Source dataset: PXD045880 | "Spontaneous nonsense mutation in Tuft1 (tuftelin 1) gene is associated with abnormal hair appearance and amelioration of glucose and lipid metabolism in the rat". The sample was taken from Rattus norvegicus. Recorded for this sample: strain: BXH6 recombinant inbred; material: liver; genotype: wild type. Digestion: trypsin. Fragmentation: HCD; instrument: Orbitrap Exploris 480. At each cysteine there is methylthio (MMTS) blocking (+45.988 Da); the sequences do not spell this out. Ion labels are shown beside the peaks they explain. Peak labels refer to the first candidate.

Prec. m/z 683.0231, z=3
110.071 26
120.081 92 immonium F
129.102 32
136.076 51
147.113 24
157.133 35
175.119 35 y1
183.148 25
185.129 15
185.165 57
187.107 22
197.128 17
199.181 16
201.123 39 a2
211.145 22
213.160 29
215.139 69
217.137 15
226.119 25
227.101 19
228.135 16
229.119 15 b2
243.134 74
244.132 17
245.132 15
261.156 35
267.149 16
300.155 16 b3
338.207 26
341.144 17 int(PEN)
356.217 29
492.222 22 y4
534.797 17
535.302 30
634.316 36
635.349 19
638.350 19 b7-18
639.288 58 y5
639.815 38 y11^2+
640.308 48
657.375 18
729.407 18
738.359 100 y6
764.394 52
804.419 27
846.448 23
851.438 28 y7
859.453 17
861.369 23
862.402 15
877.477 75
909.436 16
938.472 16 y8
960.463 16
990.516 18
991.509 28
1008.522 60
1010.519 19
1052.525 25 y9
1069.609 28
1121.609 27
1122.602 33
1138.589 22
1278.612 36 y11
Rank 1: EVALSVGIPENSIVFMADR
Estimated confidence: 0.99
PTMs: none
Calculated mass: 2046.0456 Da
Share of listed intensity explained: 28%
Protein: Protein AMBP (Ambp, Q64240)
Order not shown by the fragments: E1-V2, L4-I8, P9-E10, M16-D18